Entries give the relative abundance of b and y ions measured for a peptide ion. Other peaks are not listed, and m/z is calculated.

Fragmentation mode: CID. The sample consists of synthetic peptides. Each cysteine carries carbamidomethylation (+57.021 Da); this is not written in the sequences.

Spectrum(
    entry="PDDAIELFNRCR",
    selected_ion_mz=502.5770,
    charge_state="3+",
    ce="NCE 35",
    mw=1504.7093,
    peaks=[(1015.473,1,"b9"),(901.430,1,"b8"),(865.446,1,"y6"),(754.362,1,"b7"),(752.362,1,"y5"),(704.836,100,"y11^2"),(666.306,1,"b11^2"),(647.322,92,"y10^2"),(641.278,2,"b6"),(605.294,1,"y4"),(589.809,24,"y9^2"),(586.291,1,"b10^2"),(554.290,19,"y8^2"),(512.235,1,"b5"),(497.748,7,"y7^2"),(491.251,1,"y3"),(433.227,14,"y6^2"),(399.151,4,"b4"),(376.685,1,"y5^2"),(335.150,1,"y2"),(328.114,5,"b3"),(303.150,1,"y4^2"),(246.129,1,"y3^2"),(213.087,6,"b2"),(175.119,1,"y1"),(168.078,1,"y2^2")]
)

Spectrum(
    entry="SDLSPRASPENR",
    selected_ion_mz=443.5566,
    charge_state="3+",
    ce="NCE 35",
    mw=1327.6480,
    peaks=[(814.405,1,"b8"),(727.373,1,"b7"),(673.326,1,"y6"),(656.336,1,"b6"),(621.315,4,"y11^2"),(602.289,1,"y5"),(577.775,1,"b11^2"),(563.802,100,"y10^2"),(520.754,1,"b10^2"),(515.257,5,"y4"),(507.260,49,"y9^2"),(500.235,1,"b5"),(463.744,40,"y8^2"),(456.233,1,"b9^2"),(418.204,1,"y3"),(415.217,1,"y7^2"),(407.706,3,"b8^2"),(403.182,7,"b4"),(364.190,1,"b7^2"),(337.167,1,"y6^2"),(328.672,1,"b6^2"),(316.150,7,"b3"),(301.648,1,"y5^2"),(289.162,2,"y2"),(258.132,2,"y4^2"),(203.066,16,"b2"),(175.119,5,"y1"),(145.085,1,"y2^2")]
)

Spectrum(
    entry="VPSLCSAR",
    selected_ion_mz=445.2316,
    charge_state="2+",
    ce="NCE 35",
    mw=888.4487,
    peaks=[(790.388,5,"y7"),(715.344,1,"b7"),(693.335,22,"y6"),(644.307,1,"b6"),(606.303,4,"y5"),(557.275,1,"b5"),(493.219,12,"y4"),(397.245,2,"b4"),(395.697,100,"y7^2"),(347.171,2,"y6^2"),(333.188,3,"y3"),(303.655,1,"y5^2"),(284.160,1,"b3"),(247.113,1,"y4^2"),(246.156,1,"y2"),(197.128,5,"b2"),(175.119,1,"y1")]
)

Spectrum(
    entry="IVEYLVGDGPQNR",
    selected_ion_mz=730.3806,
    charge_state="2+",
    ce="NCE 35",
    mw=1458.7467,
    peaks=[(1346.670,1,"y12"),(1285.642,7,"b12"),(1247.601,5,"y11"),(1171.599,7,"b11"),(1118.559,30,"y10"),(1043.541,2,"b10"),(955.496,18,"y9"),(946.488,26,"b9"),(889.467,28,"b8"),(842.411,46,"y8"),(774.440,23,"b7"),(743.343,100,"y7"),(717.418,71,"b6"),(686.322,45,"y6"),(624.304,18,"y11^2"),(618.350,39,"b5"),(571.295,50,"y5"),(559.783,28,"y10^2"),(514.273,33,"y4"),(505.266,13,"b4"),(478.251,2,"y9^2"),(421.709,1,"y8^2"),(417.220,3,"y3"),(372.175,2,"y7^2"),(342.202,9,"b3"),(289.162,4,"y2"),(213.160,1,"b2")]
)

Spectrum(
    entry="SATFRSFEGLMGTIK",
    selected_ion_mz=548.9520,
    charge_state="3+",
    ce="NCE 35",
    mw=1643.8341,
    peaks=[(1385.725,1,"y12"),(1385.652,1,"b13"),(1096.542,1,"b10"),(1082.555,1,"y10"),(995.523,1,"y9"),(983.458,2,"b9"),(926.437,2,"b8"),(848.455,7,"y8"),(797.394,2,"b7"),(779.408,6,"y14^2"),(749.872,4,"b14^2"),(743.890,100,"y13^2"),(719.412,25,"y7"),(693.366,28,"y12^2"),(693.330,28,"b13^2"),(662.391,6,"y6"),(650.326,2,"b6"),(642.806,2,"b12^2"),(619.832,6,"y11^2"),(614.295,7,"b11^2"),(563.294,2,"b5"),(549.307,6,"y5"),(541.781,3,"y10^2"),(498.265,4,"y9^2"),(492.233,13,"b9^2"),(463.722,12,"b8^2"),(424.731,3,"y8^2"),(418.266,20,"y4"),(407.193,1,"b4"),(399.201,4,"b7^2"),(361.245,4,"y3"),(360.210,4,"y7^2"),(331.699,3,"y6^2"),(325.666,1,"b6^2"),(282.150,1,"b5^2"),(275.157,3,"y5^2"),(260.197,3,"y2"),(260.124,3,"b3"),(209.637,1,"y4^2"),(181.126,1,"y3^2"),(159.076,2,"b2")]
)

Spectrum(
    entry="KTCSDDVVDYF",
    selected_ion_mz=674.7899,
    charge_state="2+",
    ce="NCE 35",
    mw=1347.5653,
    peaks=[(1220.478,1,"y10"),(1183.494,26,"b10"),(1119.430,1,"y9"),(1020.430,66,"b9"),(959.399,2,"y8"),(905.403,63,"b8"),(872.367,1,"y7"),(806.335,27,"b7"),(757.340,1,"y6"),(707.266,4,"b6"),(642.313,2,"y5"),(592.250,100,"b10^2"),(592.240,100,"b5"),(543.245,21,"y4"),(510.719,13,"b9^2"),(477.213,2,"b4"),(453.205,1,"b8^2"),(444.177,12,"y3"),(403.671,1,"b7^2"),(390.181,3,"b3"),(354.137,1,"b6^2"),(329.150,20,"y2"),(230.150,1,"b2")]
)

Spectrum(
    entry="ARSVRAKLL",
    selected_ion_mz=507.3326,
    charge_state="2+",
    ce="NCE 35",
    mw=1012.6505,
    peaks=[(882.563,26,"b8"),(786.520,45,"y7"),(769.479,29,"b7"),(641.384,29,"b6"),(600.419,12,"y5"),(444.318,3,"y4"),(441.785,100,"b8^2"),(414.246,6,"b4"),(393.763,65,"y7^2"),(385.243,27,"b7^2"),(373.281,16,"y3"),(350.247,8,"y6^2"),(321.196,9,"b6^2"),(315.178,4,"b3"),(300.713,14,"y5^2"),(245.186,18,"y2"),(228.146,29,"b2")]
)

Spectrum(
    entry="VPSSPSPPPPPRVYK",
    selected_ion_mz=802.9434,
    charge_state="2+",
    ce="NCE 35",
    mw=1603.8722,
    peaks=[(1505.811,1,"y14"),(1458.774,5,"b14"),(1408.758,12,"y13"),(1321.726,4,"y12"),(1295.711,5,"b13"),(1234.694,44,"y11"),(1196.642,3,"b12"),(1137.641,12,"y10"),(1050.609,100,"y9"),(953.557,31,"y8"),(943.488,2,"b10"),(856.504,24,"y7"),(846.436,4,"b9"),(759.451,24,"y6"),(753.409,55,"y14^2"),(749.383,17,"b8"),(729.891,18,"b14^2"),(704.883,17,"y13^2"),(662.398,8,"y5"),(661.367,18,"y12^2"),(652.330,6,"b7"),(648.359,10,"b13^2"),(617.851,13,"y11^2"),(598.825,6,"b12^2"),(569.324,6,"y10^2"),(565.346,3,"y4"),(555.277,23,"b6"),(525.808,58,"y9^2"),(477.282,8,"y8^2"),(468.245,5,"b5"),(428.756,9,"y7^2"),(409.245,3,"y3"),(371.193,7,"b4"),(310.176,3,"y2"),(284.160,4,"b3")]
)

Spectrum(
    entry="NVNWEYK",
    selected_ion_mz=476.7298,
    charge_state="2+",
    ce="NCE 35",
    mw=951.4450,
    peaks=[(838.409,1,"y6"),(806.347,3,"b6"),(739.341,100,"y5"),(643.283,6,"b5"),(625.298,9,"y4"),(514.241,2,"b4"),(439.219,4,"y3"),(419.708,7,"y6^2"),(370.174,1,"y5^2"),(328.162,3,"b3"),(313.153,1,"y4^2"),(310.176,7,"y2"),(214.119,21,"b2"),(147.113,1,"y1")]
)

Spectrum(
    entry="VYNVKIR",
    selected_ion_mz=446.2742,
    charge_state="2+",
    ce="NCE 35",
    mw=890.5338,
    peaks=[(792.473,9,"y6"),(717.429,6,"b6"),(629.409,100,"y5"),(604.345,1,"b5"),(515.366,27,"y4"),(476.250,8,"b4"),(416.298,42,"y3"),(396.740,48,"y6^2"),(377.182,20,"b3"),(359.218,1,"b6^2"),(315.208,40,"y5^2"),(302.676,1,"b5^2"),(288.203,15,"y2"),(263.139,18,"b2"),(258.187,1,"y4^2"),(175.119,8,"y1")]
)

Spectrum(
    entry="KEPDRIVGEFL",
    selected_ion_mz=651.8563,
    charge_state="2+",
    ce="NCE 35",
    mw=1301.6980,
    peaks=[(1174.610,14,"y10"),(1171.611,1,"b10"),(1045.568,68,"y9"),(1024.542,11,"b9"),(948.515,1,"y8"),(895.500,3,"b8"),(838.478,16,"b7"),(833.488,9,"y7"),(739.410,5,"b6"),(677.387,1,"y6"),(626.326,3,"b5"),(586.309,100,"b10^2"),(564.303,10,"y5"),(523.287,9,"y9^2"),(512.775,17,"b9^2"),(470.225,9,"b4"),(465.234,5,"y4"),(448.253,3,"b8^2"),(419.743,3,"b7^2"),(417.248,1,"y7^2"),(408.213,4,"y3"),(370.208,1,"b6^2"),(355.198,1,"b3"),(279.170,15,"y2"),(258.145,7,"b2")]
)

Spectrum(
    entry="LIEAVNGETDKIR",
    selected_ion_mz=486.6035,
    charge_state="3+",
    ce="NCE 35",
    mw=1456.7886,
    peaks=[(1170.600,1,"b11"),(1042.505,1,"b10"),(1031.548,1,"y9"),(932.480,1,"y8"),(927.478,1,"b9"),(826.430,2,"b8"),(818.437,2,"y7"),(761.415,1,"y6"),(697.388,1,"b7"),(672.859,59,"y12^2"),(642.346,2,"b12^2"),(640.366,2,"b6"),(632.373,3,"y5"),(585.804,2,"b11^2"),(551.796,68,"y10^2"),(531.325,2,"y4"),(526.324,5,"b5"),(516.278,53,"y9^2"),(466.743,33,"y8^2"),(427.255,11,"b4"),(416.298,8,"y3"),(409.722,9,"y7^2"),(381.211,1,"y6^2"),(356.218,15,"b3"),(316.690,1,"y5^2"),(288.203,3,"y2"),(266.166,1,"y4^2"),(227.175,100,"b2"),(208.653,1,"y3^2"),(175.119,3,"y1")]
)